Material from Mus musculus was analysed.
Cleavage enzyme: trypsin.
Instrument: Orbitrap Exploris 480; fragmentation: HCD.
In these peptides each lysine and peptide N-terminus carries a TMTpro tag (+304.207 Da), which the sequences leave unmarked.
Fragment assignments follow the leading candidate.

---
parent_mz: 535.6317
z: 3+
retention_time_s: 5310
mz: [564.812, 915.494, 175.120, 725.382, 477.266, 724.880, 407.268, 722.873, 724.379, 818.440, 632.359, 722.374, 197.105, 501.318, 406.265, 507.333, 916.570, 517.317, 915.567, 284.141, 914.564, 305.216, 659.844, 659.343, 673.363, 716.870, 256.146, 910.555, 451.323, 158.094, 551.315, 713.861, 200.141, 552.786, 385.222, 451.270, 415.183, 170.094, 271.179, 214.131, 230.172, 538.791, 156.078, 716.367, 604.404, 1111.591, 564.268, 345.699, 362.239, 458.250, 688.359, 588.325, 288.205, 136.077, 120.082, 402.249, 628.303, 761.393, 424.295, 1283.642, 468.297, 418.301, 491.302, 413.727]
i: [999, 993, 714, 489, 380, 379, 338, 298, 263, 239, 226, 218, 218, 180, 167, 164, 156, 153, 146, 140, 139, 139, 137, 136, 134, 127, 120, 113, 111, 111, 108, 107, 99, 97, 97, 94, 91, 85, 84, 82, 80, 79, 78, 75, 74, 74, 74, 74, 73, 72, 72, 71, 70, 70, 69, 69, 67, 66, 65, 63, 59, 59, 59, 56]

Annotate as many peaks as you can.
* 175.120 = y(1) +R
* 288.205 = y(2) +I
* 402.249 = y(3) +N
* 501.318 = y(4) +V
* 632.359 = y(5) +M
* 818.440 = y(6) +W
* 915.494 = y(7) +P
* 458.250 = y(7)++
* 564.812 = y(9)++ +GR
* 362.239 = b(1) +G
* 477.266 = b(2) +D
* 345.699 = b(4)++ +GR
* 552.786 = b(7)++ +PWM
* 659.343 = b(9)++ +VN
* 158.094 = y(1)-NH3
* 271.179 = y(2)-NH3
* 385.222 = y(3)-NH3
* 1111.591 = y(9)-NH3
* 673.363 = b(4)-NH3
* 214.131 = GR internal
* 256.146 = PW-CO internal
* 284.141 = PW internal
* 415.183 = PWM internal
* 305.216 = tag ion
* 659.844 = b(9)++ M+1

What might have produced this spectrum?
GDGRPWMVNIR
Assignment confidence: 0.99

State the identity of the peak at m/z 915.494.
The ion y(7) gives the peak at m/z 915.494; it corresponds to the last 7 residues (PWMVNIR), charge 1+.